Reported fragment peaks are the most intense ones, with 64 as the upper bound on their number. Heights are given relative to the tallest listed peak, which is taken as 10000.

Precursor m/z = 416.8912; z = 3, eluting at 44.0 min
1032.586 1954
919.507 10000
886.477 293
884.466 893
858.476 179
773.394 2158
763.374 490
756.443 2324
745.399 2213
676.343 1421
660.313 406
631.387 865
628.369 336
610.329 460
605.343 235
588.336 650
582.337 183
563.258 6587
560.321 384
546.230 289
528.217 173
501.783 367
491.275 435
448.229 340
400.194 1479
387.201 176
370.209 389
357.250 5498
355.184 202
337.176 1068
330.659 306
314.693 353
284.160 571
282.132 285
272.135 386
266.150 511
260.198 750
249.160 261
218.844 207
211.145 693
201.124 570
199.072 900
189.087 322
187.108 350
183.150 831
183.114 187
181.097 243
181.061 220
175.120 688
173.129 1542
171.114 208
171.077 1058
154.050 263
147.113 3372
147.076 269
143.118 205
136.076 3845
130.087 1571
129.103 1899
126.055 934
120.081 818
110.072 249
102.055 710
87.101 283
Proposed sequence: ESIYQRDPLK [0.99]
Modified residues: none
Chemical formula: C55H89N15O18
Precursor mass error: +0.6 ppm
Intensity explained: 68%
Cleavages seen: 7 of 9
From protein: Signal transducer and activator of transcription 6 (STAT6, P42226)
Position in protein: 85-94
Assignments:
1032.586 1954 <y8>
919.507 10000 <y7>
886.477 293 <n/a>
884.466 893 <n/a>
858.476 179 <n/a>
773.394 2158 <n/a>
763.374 490 <n/a>
756.443 2324 <y6>
745.399 2213 <n/a>
676.343 1421 <n/a>
660.313 406 <n/a>
631.387 865 <n/a>
628.369 336 <n/a>
610.329 460 <n/a>
605.343 235 <n/a>
588.336 650 <n/a>
582.337 183 <n/a>
563.258 6587 <YQRD internal>
560.321 384 <n/a>
546.230 289 <n/a>
528.217 173 <n/a>
501.783 367 <n/a>
491.275 435 <n/a>
448.229 340 <YQR internal>
400.194 1479 <QRD internal>
387.201 176 <n/a>
370.209 389 <y6-NH3^2>
357.250 5498 <y3>
355.184 202 <n/a>
337.176 1068 <n/a>
330.659 306 <n/a>
314.693 353 <y5^2>
284.160 571 <n/a>
282.132 285 <n/a>
272.135 386 <RD internal>
266.150 511 <n/a>
260.198 750 <y2>
249.160 261 <n/a>
218.844 207 <n/a>
211.145 693 <PL internal>
201.124 570 <SI internal>
199.072 900 <b2-H2O>
189.087 322 <a2>
187.108 350 <n/a>
183.150 831 <PL-CO internal>
183.114 187 <SI-H2O internal>
181.097 243 <n/a>
181.061 220 <n/a>
175.120 688 <n/a>
173.129 1542 <SI-CO internal>
171.114 208 <n/a>
171.077 1058 <n/a>
154.050 263 <n/a>
147.113 3372 <y1>
147.076 269 <n/a>
143.118 205 <n/a>
136.076 3845 <imm(Y)>
130.087 1571 <y1-NH3>
129.103 1899 <y1-H2O>
126.055 934 <n/a>
120.081 818 <n/a>
110.072 249 <n/a>
102.055 710 <a1>
87.101 283 <n/a>

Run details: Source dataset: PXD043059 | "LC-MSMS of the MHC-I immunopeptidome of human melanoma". The sample under study is from Homo sapiens. Take into account that no protease digestion was applied to these peptides. The instrument was orbitrap.